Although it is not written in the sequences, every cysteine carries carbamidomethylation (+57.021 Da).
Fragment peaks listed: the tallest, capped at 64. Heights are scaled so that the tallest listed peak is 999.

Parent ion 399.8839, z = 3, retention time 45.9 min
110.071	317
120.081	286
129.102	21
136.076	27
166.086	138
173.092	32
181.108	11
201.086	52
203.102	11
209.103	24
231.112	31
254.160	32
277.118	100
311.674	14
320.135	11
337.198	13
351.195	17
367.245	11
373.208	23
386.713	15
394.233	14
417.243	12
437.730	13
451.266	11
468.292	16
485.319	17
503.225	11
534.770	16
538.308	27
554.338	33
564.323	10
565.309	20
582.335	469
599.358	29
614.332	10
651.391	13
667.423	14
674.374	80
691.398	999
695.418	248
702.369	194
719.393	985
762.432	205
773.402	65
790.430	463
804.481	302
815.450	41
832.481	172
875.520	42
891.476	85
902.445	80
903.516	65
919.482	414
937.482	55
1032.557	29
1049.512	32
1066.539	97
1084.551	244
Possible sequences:
1) LPRLTNHAEF [confident, 98%]
Mods: none | Matched intensity: 53% | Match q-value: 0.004 | Neutral mass: 1196.630 Da | Order taken from the database: P2-R3, L4-N6
Peak assignments: 110.071 Imm-H | 120.081 Imm-F | 166.086 y1 | 277.118 y2-H2O | 367.245 b3 | 468.292 internal PRLT | 503.225 y4 | 582.335 internal PRLTN | 667.423 a6 | 695.418 b6 | 719.393 internal PRLTNH | 804.481 a7 | 815.450 b7-NH3 | 832.481 b7 | 875.520 a8 | 903.516 b8 | 1032.557 b9 | 1066.539 y9-H2O | 1084.551 y9

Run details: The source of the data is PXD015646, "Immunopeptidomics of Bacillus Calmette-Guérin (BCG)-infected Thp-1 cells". No enzymatic digestion preceded the measurement of these peptides. Source instrument: Orbitrap Fusion Lumos.